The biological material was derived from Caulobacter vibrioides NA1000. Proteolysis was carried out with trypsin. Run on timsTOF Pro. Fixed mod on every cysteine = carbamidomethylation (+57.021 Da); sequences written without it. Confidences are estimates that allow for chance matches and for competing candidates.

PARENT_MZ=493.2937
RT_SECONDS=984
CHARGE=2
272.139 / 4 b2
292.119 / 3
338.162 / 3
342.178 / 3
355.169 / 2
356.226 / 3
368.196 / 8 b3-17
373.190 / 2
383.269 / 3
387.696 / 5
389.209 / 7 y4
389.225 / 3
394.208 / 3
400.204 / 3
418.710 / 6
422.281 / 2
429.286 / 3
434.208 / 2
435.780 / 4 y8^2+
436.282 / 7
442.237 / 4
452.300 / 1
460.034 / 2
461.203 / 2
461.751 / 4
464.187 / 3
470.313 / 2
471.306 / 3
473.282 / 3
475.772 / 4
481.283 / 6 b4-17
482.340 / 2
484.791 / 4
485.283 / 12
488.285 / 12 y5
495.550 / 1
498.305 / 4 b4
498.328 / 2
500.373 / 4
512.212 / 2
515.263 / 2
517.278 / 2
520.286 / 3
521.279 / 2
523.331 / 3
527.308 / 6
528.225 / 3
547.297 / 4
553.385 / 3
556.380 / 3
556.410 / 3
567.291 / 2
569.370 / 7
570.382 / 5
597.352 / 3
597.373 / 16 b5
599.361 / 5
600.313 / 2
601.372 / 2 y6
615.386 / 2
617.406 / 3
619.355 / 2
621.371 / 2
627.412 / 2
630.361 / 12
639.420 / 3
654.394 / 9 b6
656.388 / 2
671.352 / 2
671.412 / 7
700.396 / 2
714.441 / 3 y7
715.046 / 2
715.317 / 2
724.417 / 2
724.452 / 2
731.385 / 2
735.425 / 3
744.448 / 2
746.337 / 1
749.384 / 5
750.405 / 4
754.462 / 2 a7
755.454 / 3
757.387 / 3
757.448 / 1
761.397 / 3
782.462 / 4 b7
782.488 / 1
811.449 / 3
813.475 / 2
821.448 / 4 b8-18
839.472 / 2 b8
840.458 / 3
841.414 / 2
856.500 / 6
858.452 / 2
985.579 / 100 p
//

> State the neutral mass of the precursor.
984.573 Da [(m/z − 1.00728) × 2].

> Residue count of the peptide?
Length: 9 residues.

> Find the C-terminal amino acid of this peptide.
Lysine (K).

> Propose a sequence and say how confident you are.
DRLLVGQGK
Match probability: 99%